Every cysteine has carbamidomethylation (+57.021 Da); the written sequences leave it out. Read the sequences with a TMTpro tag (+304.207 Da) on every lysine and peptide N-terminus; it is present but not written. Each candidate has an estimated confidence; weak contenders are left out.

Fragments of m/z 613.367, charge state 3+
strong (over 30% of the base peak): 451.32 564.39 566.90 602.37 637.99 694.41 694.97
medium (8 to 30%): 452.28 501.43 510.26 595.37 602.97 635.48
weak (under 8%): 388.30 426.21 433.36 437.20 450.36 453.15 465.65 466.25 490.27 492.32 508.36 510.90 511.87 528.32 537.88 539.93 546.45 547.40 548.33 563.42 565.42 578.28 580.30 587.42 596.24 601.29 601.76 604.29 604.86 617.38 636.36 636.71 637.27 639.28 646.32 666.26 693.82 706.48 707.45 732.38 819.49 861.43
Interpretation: DAAAVESALAALK
ID confidence: 99%
Mods: only the fixed ones
Formula: C69[13C]14H142N16[15N]4O25
Calculated mass: 1837.0806 Da
Share of listed intensity explained: 76%
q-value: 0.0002
Taxon: Streptomyces formicae
Neutral mass: 1837.079 Da
Peak assignments:
| m/z | ion |
|---|---|
| 451.32 | y1+ |
| 452.28 | y1+ 13C |
| 501.43 | b8-H2O++ |
| 510.26 | b8++ |
| 546.45 | y2-H2O+ |
| 547.40 | y2-NH3+ |
| 548.33 | y2-NH3+ 13C |
| 564.39 | y2+ |
| 565.42 | y2+ 13C |
| 566.90 | b9++ |
| 602.37 | b10++ |
| 635.48 | y3+ |
| 636.36 | y3+ 13C |
| 637.99 | b11++ |
| 694.41 | b12++ |
| 706.48 | y4+ |
| 707.45 | y4+ 13C |

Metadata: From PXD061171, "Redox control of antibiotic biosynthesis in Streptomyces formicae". The specimen is from Streptomyces formicae. Sample conditions: material: whole-cell biomass; medium: SFM agar; time: 5 days growth. Proteins were subjected to digestion with trypsin. These are CID spectra acquired on Orbitrap Eclipse. MS2 resolution: low (0.5 m/z tolerance).